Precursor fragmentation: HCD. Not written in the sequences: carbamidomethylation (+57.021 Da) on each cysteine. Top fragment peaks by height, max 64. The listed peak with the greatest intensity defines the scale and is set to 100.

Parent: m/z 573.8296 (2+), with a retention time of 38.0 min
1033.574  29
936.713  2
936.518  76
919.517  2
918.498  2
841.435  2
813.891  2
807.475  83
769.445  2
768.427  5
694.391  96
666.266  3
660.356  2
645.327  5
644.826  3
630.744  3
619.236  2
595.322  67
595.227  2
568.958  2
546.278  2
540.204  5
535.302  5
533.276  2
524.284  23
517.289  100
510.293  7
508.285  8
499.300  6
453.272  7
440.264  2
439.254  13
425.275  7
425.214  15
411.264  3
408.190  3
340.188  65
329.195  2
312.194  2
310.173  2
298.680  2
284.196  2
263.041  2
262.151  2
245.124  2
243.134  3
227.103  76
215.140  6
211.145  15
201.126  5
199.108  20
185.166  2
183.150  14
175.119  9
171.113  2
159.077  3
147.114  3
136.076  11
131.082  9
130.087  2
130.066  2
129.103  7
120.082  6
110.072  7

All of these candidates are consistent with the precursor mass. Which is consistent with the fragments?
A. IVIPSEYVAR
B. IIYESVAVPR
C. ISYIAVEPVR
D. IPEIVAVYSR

Choice D, IPEIVAVYSR.

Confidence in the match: 0.99
Ions assigned:
- 175.12: y1 +R
- 262.15: y2 +S
- 425.21: y3 +Y
- 524.28: y4 +V
- 595.32: y5 +A
- 694.39: y6 +V
- 807.48: y7 +I
- 936.52: y8 +E
- 1033.57: y9 +P
- 517.29: y9^2
- 211.15: b2 +IP
- 340.19: b3 +E
- 453.27: b4 +I
- 245.12: y2-17
- 408.19: y3-17
- 918.50: y8-18
- 508.29: y9-18^2
- 183.15: a2
- 312.19: a3
- 425.28: a4
- 171.11: internal-VA
- 199.11: internal-PE-28
- 215.14: internal-EI-28
- 227.10: internal-PE
- 243.13: internal-EI
- 284.20: internal-IVA
- 439.25: internal-PEIV
- 510.29: internal-PEIVA
- 136.08: imm. Y